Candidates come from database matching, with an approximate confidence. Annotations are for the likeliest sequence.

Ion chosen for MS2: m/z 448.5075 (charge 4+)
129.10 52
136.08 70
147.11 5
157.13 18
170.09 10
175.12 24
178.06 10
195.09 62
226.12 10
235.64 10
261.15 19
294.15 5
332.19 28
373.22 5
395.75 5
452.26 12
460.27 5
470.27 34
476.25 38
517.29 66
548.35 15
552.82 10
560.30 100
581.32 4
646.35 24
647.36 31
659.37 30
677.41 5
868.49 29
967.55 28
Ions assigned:
129.10 y1-H2O
147.11 y1
157.13 a2
261.15 y2
332.19 y3
395.75 b8^2
460.27 b9^2
517.29 b10^2
560.30 y5
659.37 y6
677.41 b7
Best match: AIKHGAVLENVVLDANK - 99%
Mods: none | Molecular formula: C79H135N23O24 | Calculated mass: 1790.0050 Da | Error: -2.3 ppm | Intensity explained: 43% | Bond coverage: 9 of 16 | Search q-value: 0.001 | Protein's organism: Pseudomonas putida | Neutral mass: 1790.001 Da | Order not fixed by the main ion series: A1-V7, L13-D14

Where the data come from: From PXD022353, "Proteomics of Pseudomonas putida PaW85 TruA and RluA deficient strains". The sample under study is from Pseudomonas putida KT2440. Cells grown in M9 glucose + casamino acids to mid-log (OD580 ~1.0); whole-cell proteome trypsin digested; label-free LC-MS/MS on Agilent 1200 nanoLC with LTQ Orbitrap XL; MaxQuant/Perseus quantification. Sample conditions: strain: PaW85 (KT2440 isogenic); material: whole cells; genotype: rluA deletion; medium: M9 glucose + casamino acids; time: mid-log phase. Protease used: trypsin. Run on LTQ Orbitrap XL.